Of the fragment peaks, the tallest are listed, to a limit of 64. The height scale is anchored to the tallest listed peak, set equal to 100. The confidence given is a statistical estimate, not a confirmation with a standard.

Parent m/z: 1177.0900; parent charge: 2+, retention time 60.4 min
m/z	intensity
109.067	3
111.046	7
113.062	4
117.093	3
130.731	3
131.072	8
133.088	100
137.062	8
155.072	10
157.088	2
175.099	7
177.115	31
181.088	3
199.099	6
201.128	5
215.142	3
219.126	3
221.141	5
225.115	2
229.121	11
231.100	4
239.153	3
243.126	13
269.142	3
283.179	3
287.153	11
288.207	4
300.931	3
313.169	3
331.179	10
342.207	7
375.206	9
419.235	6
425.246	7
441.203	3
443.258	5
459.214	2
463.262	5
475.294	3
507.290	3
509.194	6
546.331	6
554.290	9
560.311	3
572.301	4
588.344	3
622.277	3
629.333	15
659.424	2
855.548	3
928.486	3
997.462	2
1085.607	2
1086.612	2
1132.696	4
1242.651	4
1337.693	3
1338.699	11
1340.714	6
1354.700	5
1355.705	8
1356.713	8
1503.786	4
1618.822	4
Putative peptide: DLLTEYDFP(ox)GDDTPVIAGSALK
Assignment confidence: 0.35
Next best: other (0.65)
Observed mass: 2352.165 Da
Peak identities: 201.128 [a2]; 229.121 [b2]; 342.207 [b3]; 425.246 [b4-H2O]; 443.258 [b4]; 475.294 [y5]; 546.331 [y6]; 554.290 [b5-H2O]; 572.301 [b5]; 659.424 [y7]; 855.548 [y9]; 997.462 [b8]; 1338.699 [y14-H2O]; 1356.713 [y14]; 1503.786 [y15]; 1618.822 [y16]

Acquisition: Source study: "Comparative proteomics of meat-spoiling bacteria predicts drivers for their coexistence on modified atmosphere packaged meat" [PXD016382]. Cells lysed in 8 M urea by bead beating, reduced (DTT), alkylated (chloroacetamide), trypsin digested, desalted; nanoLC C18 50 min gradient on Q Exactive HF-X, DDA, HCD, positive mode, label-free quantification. Enzyme: trypsin. Instrument used: Q Exactive HF-X. Fragmentation used: HCD.